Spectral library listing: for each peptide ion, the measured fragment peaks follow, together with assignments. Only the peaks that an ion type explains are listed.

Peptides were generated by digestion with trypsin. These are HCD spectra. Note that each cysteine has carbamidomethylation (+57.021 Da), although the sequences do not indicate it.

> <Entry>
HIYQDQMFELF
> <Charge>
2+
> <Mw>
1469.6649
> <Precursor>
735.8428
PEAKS
166.0868, 34.9 (y1); 251.1502, 30.6 (b2);
279.1716, 16.7 (y2); 657.3002, 27.0 (b5);
785.3555, 97.9 (b6); 899.3826, 20.2 (b7-NH3);
916.4055, 100.0 (b7); 1063.4799, 23.8 (b8);
1192.5171, 64.1 (b9)
Reliability: almost certain, 99%